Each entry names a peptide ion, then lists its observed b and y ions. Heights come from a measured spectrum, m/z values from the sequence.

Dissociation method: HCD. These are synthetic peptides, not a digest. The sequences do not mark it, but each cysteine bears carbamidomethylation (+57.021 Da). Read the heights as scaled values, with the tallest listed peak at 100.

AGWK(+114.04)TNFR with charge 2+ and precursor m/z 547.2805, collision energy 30
129.0659 (4)(b2) 175.1190 (12)(y1) 315.1452 (7)(b3) 322.1874 (9)(y2) 390.2116 (14)(y5²⁺) 436.2303 (19)(y3) 483.2512 (65)(y6²⁺) 511.7620 (23)(y7²⁺) 537.2780 (100)(y4) 557.2831 (13)(b4)
658.3307 (2)(b5) 772.3737 (1)(b6) 779.4158 (73)(y5) 919.4421 (2)(b7) 965.4952 (8)(y6) 1022.5167 (4)(y7)

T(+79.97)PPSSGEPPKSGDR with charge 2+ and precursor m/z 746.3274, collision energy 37
175.1190 (22)(y1) 347.1674 (4)(y3) 378.7036 (6)(y7²⁺) 434.1994 (10)(y4) 515.2516 (4)(y10²⁺) 558.7676 (4)(y11²⁺) 607.2940 (33)(y12²⁺) 655.8204 (67)(y13²⁺) 659.3471 (5)(y6) 756.3999 (100)(y7)
885.4424 (5)(y8) 942.4639 (19)(y9) 1029.4960 (25)(y10) 1116.5280 (67)(y11) 1213.5808 (65)(y12)

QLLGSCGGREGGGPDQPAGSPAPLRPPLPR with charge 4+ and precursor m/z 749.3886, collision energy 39
175.1190 (19)(y1) 242.1499 (26)(b2) 272.1717 (14)(y2) 290.1843 (1)(y5²⁺) 355.2340 (13)(b3) 368.2348 (3)(y6²⁺) 385.2558 (1)(y3) 473.3033 (12)(y8²⁺) 475.9490 (3)(y14³⁺) 482.3085 (3)(y4)
508.8218 (2)(y9²⁺) 557.3482 (30)(y10²⁺) 579.3613 (51)(y5) 600.8642 (10)(y11²⁺) 629.3749 (31)(y12²⁺) 664.8935 (32)(y13²⁺) 713.4199 (100)(y14²⁺) 777.4492 (47)(y15²⁺) 779.4121 (8)(y24³⁺) 785.3574 (1)(b16²⁺)
832.7557 (8)(y25³⁺) 834.9626 (3)(y16²⁺) 861.7664 (7)(y26³⁺) 870.7662 (1)(b27³⁺) 880.7735 (45)(y27³⁺) 883.4890 (4)(y17²⁺) 908.4609 (1)(b28³⁺) 911.9998 (3)(y18²⁺) 918.4682 (50)(y28³⁺) 940.5105 (3)(y19²⁺)
945.5992 (4)(y8) 956.1629 (3)(y29³⁺) 969.0212 (9)(y20²⁺) 1033.5425 (5)(y21²⁺) 1113.6891 (7)(y10) 1257.7427 (3)(y12) 1441.6488 (2)(b15)

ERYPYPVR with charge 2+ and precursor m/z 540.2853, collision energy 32
175.1190 (93)(y1) 286.1510 (26)(b2) 316.1818 (19)(y5²⁺) 371.2401 (29)(y3) 397.7134 (7)(y6²⁺) 403.6952 (8)(b6²⁺) 449.2143 (13)(b3) 475.7640 (96)(y7²⁺) 534.3035 (9)(y4) 631.3562 (100)(y5)
709.3304 (72)(b5) 794.4196 (67)(y6) 806.3832 (6)(b6) 905.4516 (37)(b7)

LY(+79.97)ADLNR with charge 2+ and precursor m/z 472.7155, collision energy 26
175.1190 (9)(y1) 289.1619 (8)(y2) 357.1210 (50)(b2) 402.2459 (24)(y3) 428.1581 (8)(b3) 517.2729 (20)(y4) 543.1851 (10)(b4) 588.3100 (100)(y5) 656.2691 (2)(b5) 831.3397 (70)(y6)

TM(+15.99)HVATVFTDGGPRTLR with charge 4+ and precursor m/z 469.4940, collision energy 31
175.1190 (11)(y1) 329.1549 (1)(b6²⁺) 373.8683 (2)(y10³⁺) 378.7274 (51)(y7²⁺) 386.1493 (9)(b3) 436.2408 (23)(y8²⁺) 485.2177 (8)(b4) 486.7647 (67)(y9²⁺) 556.2548 (9)(b5) 560.2989 (100)(y10²⁺)
609.8331 (15)(y11²⁺) 657.3025 (11)(b6) 660.3569 (9)(y12²⁺) 695.8755 (3)(y13²⁺) 756.3709 (3)(b7)

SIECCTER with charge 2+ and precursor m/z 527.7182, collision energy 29
175.1190 (8)(y1) 201.1234 (37)(b2) 304.1616 (6)(y2) 330.1660 (6)(b3) 363.1389 (5)(y5²⁺) 405.2092 (11)(y3) 427.6602 (8)(y6²⁺) 484.2022 (4)(y7²⁺) 565.2399 (26)(y4) 725.2705 (39)(y5)
854.3131 (100)(y6)

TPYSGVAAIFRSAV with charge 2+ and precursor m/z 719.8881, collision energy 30
118.0863 (1)(y1) 189.1234 (2)(y2) 199.1077 (30)(b2) 362.1711 (27)(b3) 432.2565 (9)(y4) 449.2031 (19)(b4) 506.2245 (9)(b5) 579.3250 (28)(y5) 582.3140 (4)(b11²⁺) 605.2930 (18)(b6)
620.8379 (3)(y12²⁺) 625.8300 (3)(b12²⁺) 661.3486 (14)(b13²⁺) 669.3643 (35)(y13²⁺) 676.3301 (8)(b7) 692.4090 (26)(y6) 747.3672 (6)(b8) 763.4461 (54)(y7) 834.4832 (100)(y8) 860.4512 (3)(b9)
933.5516 (21)(y9) 990.5731 (55)(y10) 1077.6051 (78)(y11) 1240.6685 (42)(y12) 1337.7212 (3)(y13)

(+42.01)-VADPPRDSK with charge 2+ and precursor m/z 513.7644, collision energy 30
147.1128 (4)(y1) 213.1234 (6)(b2) 234.1448 (13)(y2) 328.1503 (3)(b3) 349.1718 (1)(y3) 350.1928 (100)(y6²⁺) 407.7063 (3)(y7²⁺) 443.2249 (12)(y8²⁺) 505.2729 (4)(y4) 602.3256 (6)(y5)
699.3784 (36)(y6) 793.3839 (8)(b7) 814.4053 (4)(y7) 885.4424 (6)(y8)

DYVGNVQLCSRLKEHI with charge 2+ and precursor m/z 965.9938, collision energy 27
269.1608 (61)(y2) 279.0975 (23)(b2) 378.1660 (16)(b3) 398.2034 (26)(y3) 435.1874 (16)(b4) 526.2984 (13)(y4) 648.2988 (19)(b6) 777.4145 (48)(y13²⁺) 826.9487 (58)(y14²⁺) 831.9171 (16)(b14²⁺)
900.4465 (100)(b15²⁺) 908.4803 (87)(y15²⁺) 1042.5463 (26)(y8) 1283.6888 (26)(y10) 1662.8268 (19)(b14)

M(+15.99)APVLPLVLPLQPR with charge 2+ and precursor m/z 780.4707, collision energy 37
219.0798 (13)(b2) 272.1717 (5)(y2) 316.1326 (5)(b3) 400.2303 (1)(y3) 415.2010 (12)(b4) 516.8318 (1)(y9²⁺) 528.2850 (4)(b5) 610.3671 (20)(y5) 723.4512 (12)(y6) 822.5196 (10)(y7)
935.6036 (5)(y8) 1032.6564 (100)(y9) 1145.7405 (13)(y10) 1244.8090 (3)(y11) 1341.8617 (13)(y12)